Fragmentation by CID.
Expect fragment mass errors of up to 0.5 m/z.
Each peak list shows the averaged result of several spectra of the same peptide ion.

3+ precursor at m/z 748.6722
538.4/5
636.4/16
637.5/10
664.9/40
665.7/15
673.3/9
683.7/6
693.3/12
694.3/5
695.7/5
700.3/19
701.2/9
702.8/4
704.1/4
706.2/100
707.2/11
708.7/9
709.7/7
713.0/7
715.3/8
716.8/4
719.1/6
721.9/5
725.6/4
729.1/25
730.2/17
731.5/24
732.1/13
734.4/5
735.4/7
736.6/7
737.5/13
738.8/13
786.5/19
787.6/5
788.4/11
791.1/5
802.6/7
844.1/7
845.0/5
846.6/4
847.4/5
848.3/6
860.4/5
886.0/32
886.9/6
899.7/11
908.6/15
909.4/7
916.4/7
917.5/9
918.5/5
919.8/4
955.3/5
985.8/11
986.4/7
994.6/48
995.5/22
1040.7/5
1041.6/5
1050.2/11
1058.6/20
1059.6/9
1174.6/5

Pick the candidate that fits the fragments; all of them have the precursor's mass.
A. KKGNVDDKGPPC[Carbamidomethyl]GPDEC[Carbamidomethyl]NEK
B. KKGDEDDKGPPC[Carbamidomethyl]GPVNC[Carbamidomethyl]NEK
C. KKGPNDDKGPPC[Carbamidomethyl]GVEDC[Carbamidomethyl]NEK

B - KKGDEDDKGPPC[Carbamidomethyl]GPVNC[Carbamidomethyl]NEK. Number of matched b and y ions: 5 for A, 17 for B and 8 for C.

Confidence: 99%
Identified fragments:
- y(7), 860.4
- y(8) +G, 917.5
- y(10) +PC[Carbamidomethyl], 1174.6
- y(11)^2 +P, 636.4
- y(12)^2 +G, 664.9
- y(13)^2 +K, 729.1
- y(14)^2 +D, 786.5
- y(15)^2 +D, 844.1
- y(16)^2 +E, 908.6
- y(18)^2 +GD, 994.6
- y(19)^2 +K, 1058.6
- y(19)^3, 706.2
- b(6), 673.3
- b(7) +D, 788.4
- b(8) +K, 916.4
- b(13)^2, 693.3
- b(15)^2 +PV, 791.1
- y(8) 13C, 918.5